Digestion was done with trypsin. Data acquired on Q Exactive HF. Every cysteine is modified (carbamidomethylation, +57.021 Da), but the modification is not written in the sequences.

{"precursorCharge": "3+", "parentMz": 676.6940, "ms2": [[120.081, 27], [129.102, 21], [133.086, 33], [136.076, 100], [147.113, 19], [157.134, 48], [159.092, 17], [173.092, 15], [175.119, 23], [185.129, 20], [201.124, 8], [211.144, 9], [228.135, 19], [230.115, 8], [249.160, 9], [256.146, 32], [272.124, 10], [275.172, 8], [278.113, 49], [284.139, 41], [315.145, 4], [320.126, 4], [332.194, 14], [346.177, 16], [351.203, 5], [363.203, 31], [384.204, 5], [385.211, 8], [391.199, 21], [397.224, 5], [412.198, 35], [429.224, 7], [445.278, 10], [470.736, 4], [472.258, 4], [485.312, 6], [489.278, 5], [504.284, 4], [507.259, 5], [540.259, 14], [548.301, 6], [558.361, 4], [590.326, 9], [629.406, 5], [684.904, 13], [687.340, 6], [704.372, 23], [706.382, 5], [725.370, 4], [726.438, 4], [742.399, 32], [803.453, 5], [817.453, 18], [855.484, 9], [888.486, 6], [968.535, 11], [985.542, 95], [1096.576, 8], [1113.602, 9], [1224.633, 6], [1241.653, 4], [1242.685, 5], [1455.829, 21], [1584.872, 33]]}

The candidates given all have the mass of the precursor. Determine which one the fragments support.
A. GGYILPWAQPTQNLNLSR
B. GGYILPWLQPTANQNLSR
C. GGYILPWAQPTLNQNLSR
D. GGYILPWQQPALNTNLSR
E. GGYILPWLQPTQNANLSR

D, namely GGYILPWQQPALNTNLSR.

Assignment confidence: very high
Labelled peaks: 136.076: imm. Y, 985.542: y9, 278.113: b3, 412.198: int. PWQ, 363.203: a4, 175.119: y1, 704.372: y6, 391.199: b4, 817.453: y7, 159.092: imm. W, 540.259: int. PWQQ, 1113.602: y10, 590.326: y5, 1096.576: y10-NH3, 687.340: y6-NH3, 548.301: y10-H2O²⁺, 1224.633: y11-NH3, 888.486: y8, 489.278: y4, 397.224: int. LPW, 1241.653: y11, 504.284: b5